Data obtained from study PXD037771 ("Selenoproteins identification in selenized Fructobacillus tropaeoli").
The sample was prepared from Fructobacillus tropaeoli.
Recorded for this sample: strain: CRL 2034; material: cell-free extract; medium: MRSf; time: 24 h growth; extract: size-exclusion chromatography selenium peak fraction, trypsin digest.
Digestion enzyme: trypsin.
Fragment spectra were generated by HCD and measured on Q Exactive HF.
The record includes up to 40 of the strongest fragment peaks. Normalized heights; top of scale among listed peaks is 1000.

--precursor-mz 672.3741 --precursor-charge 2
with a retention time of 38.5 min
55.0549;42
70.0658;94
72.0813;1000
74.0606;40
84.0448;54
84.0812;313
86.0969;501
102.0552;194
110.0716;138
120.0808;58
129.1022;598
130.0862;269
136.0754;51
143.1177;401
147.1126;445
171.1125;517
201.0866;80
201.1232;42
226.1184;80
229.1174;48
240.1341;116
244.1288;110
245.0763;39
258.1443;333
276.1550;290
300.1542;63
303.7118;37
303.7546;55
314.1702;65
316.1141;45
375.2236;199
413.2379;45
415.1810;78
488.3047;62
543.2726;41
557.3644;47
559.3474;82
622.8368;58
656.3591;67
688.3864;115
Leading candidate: VAEDKIEAIVEK (confident)
Mods: none
Intensity explained: 89%
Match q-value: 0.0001
Source protein: S-adenosylmethionine synthase (metK, A0ABN9YW27)
Location: 323-334
Species: Fructobacillus tropaeoli
Fragment annotation: 72.0813 imm. V; 84.0448 imm. E-H2O; 84.0812 imm. K-NH3; 86.0969 imm. L/I; 102.0552 imm. E; 129.1022 y1-H2O; 130.0862 y1-NH3; 143.1177 a2; 147.1126 y1; 171.1125 b2; 201.0866 int(AE); 201.1232 int(VE-CO); 229.1174 int(VE); 244.1288 int(DK); 245.0763 int(ED); 258.1443 y2-H2O; 276.1550 y2; 300.1542 b3; 314.1702 int(IEA); 316.1141 int(AED); 375.2236 y3; 413.2379 int(EAIV); 415.1810 b4; 488.3047 y4; 543.2726 b5; 559.3474 y5; 622.8368 y11^2; 656.3591 b6; 688.3864 y6